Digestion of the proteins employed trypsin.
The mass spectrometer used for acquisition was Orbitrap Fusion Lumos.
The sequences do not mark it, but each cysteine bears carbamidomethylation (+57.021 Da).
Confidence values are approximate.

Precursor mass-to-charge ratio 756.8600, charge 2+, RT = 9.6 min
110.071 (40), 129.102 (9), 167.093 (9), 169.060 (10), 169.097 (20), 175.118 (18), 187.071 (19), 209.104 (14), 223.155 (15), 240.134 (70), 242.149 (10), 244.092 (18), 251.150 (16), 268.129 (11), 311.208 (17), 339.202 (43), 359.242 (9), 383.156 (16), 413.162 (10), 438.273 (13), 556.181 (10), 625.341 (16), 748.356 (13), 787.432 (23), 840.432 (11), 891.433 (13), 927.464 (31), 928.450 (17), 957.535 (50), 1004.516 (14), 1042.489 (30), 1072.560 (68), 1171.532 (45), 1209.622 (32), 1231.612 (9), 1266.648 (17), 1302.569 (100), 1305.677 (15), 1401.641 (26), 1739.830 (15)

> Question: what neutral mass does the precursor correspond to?
Using (m/z − 1.00728) × 2, the mass is 1511.705 Da.

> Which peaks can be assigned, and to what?
1072.560 y9, 957.535 y8, 110.071 imm. H, 1209.622 y10, 787.432 y6, 175.118 y1, 1266.648 y11, 748.356 precursor-NH3++, 556.181 b5

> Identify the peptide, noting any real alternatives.
DMGHDGIQEEILR
P(correct): 99%
Alternatives: none found

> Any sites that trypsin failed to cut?
Missed cleavages: none.

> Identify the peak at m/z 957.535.
At m/z 957.535 the ion is y8, which denotes the last 8 residues (GIQEEILR), charge 1+.

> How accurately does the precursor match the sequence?
We calculate m/z 756.8592, so the error is +1.1 ppm.

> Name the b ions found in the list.
b5.